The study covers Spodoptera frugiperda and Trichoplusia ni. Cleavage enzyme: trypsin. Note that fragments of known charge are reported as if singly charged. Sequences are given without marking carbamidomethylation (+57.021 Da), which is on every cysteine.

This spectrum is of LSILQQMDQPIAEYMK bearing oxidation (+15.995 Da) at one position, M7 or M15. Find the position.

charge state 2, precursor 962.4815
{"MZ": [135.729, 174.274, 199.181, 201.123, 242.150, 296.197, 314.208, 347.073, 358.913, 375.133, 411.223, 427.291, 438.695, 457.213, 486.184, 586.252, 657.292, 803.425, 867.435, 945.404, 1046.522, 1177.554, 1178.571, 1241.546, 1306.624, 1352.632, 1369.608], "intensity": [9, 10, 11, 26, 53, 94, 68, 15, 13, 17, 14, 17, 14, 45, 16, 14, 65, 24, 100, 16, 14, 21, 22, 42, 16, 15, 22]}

The signal assigned to y3 at 457.213, y5 at 657.292 and y7 at 867.435 is compatible with M15 and not with M7. M15 carries the modification: LSILQQMDQPIAEYM(ox)K.

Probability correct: 99%
Labelled peaks:
  457.213 y3
  586.252 y4
  657.292 y5
  867.435 y7
  1241.546 y10
  1369.608 y11
  201.123 b2
  314.208 b3
  427.291 b4
  803.425 y7-CH4SO
  1046.522 y9-CH4SO
  1177.554 y10-CH4SO
  296.197 b3-H2O
  242.150 int. LQ
  375.133 int. QMD
  411.223 int. PIAE